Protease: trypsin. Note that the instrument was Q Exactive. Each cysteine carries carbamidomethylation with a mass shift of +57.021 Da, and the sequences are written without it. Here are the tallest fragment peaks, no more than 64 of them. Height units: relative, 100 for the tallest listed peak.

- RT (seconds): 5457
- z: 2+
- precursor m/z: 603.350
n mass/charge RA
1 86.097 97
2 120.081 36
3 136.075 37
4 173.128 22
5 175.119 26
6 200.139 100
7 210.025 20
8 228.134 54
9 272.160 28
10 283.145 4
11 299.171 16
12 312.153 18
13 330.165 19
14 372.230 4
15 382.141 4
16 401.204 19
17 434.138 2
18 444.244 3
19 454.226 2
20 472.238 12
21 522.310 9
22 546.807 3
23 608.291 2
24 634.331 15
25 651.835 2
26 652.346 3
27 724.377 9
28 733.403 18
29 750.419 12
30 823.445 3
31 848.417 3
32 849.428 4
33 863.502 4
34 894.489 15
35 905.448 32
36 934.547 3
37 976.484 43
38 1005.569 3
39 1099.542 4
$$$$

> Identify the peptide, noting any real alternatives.
SLAALDLPIHR
Probability correct: 0.85
Other contenders: none

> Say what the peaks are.
y1 (175.119), y4 (522.310), y6 (750.419), y7 (863.502), y8 (934.547), y9 (1005.569), b3 (272.160), y6-NH3 (733.403), a2 (173.128), immonium L/I (86.097)
Probably co-isolated: NLAGDVCSIVR [z=2] - b2 (228.134), b3 (299.171), y5 (634.331), y7 (848.417), y8 (905.448), y9 (976.484)